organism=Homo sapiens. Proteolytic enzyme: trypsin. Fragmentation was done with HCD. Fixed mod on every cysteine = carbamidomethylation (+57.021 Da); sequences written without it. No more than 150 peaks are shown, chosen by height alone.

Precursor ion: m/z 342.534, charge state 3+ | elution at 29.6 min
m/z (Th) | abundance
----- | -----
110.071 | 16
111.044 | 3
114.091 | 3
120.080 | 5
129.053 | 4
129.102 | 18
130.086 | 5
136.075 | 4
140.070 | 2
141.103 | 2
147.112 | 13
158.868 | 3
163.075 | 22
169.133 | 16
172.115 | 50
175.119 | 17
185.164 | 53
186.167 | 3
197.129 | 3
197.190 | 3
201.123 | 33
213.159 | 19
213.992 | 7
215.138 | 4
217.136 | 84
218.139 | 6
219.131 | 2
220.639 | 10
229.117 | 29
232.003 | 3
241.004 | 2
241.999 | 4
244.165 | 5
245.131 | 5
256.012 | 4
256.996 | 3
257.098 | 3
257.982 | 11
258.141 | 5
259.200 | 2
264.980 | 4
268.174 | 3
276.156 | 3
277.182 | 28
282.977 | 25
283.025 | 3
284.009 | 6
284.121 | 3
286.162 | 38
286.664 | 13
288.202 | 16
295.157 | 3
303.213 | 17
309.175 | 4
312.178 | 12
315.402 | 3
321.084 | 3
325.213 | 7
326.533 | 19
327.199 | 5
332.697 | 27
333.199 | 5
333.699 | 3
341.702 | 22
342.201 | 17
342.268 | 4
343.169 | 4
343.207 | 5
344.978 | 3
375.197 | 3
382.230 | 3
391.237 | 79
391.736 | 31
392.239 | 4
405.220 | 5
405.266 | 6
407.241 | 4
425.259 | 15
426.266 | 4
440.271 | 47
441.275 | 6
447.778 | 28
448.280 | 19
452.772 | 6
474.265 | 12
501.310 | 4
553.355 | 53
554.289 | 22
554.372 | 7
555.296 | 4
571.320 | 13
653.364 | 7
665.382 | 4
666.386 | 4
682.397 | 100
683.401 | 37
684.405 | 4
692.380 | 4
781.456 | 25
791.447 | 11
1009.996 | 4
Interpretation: MIVELHRK
Certainty: very high, 99%
Elemental formula: C45H80N14O11S
Calculated monoisotopic mass: 1024.5852 Da
Explained intensity: 59%
Bonds covered: 7 of 7
Organism: Homo sapiens
Annotated peaks:
* 147.11 = y1
* 303.21 = y2
* 440.27 = y3
* 220.64 = y3(2+)
* 553.36 = y4
* 277.18 = y4(2+)
* 682.40 = y5
* 391.24 = y6(2+)
* 447.78 = y7(2+)
* 245.13 = b2
* 129.10 = y1-H2O
* 130.09 = y1-NH3
* 332.70 = y5-H2O(2+)
* 382.23 = y6-H2O(2+)
* 217.14 = a2
* 185.16 = int(IV-CO)
* 201.12 = int(VE-CO)
* 213.16 = int(IV)
* 229.12 = int(VE)
* 342.20 = int(IVE)
* 110.07 = imm(H)
* 186.17 = int(IV-CO) M+1
* 218.14 = a2 M+1
* 333.20 = y5-H2O(2+) M+1
* 333.70 = y5-H2O(2+) M+2
* 343.21 = int(IVE) M+1
* 391.74 = y6(2+) M+1
* 392.24 = y6(2+) M+2
* 441.28 = y3 M+1
* 448.28 = y7(2+) M+1
* 683.40 = y5 M+1
* 684.41 = y5 M+2